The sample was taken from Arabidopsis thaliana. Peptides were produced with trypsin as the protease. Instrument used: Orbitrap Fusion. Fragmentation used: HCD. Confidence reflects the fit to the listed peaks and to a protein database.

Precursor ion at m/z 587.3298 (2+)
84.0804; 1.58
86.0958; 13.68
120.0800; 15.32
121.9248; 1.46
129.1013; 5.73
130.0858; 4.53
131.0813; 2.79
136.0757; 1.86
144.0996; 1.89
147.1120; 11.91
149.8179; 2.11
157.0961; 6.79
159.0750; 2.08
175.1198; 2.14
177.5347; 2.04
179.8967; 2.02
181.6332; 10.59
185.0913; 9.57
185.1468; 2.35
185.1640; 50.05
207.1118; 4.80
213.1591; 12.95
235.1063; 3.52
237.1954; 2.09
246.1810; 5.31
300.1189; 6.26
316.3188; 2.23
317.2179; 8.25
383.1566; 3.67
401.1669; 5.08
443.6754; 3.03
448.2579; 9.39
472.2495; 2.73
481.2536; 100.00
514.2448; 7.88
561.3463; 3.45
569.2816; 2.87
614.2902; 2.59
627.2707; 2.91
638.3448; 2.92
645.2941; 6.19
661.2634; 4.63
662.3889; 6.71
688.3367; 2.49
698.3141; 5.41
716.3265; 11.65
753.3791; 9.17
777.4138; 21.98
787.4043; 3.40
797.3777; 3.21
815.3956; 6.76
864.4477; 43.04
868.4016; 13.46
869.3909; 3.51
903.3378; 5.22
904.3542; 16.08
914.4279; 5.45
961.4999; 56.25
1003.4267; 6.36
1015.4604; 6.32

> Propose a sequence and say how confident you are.
VLPSDTIMAVK
Est. probability: 99%

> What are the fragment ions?
imm K-NH3 84.0804 | imm L/I 86.0958 | y1-H2O 129.1013 | y1-NH3 130.0858 | y1 147.1120 | int. PS-CO 157.0961 | int. PS 185.0913 | a2 185.1640 | b2 213.1591 | y2 246.1810 | int. PSD 300.1189 | y3 317.2179 | int. PSDT 401.1669 | y4 448.2579 | y9-H2O++ 472.2495 | y9++ 481.2536 | y5 561.3463 | int. PSDTIM 645.2941 | y6 662.3889 | y7 777.4138 | y8 864.4477 | y9 961.4999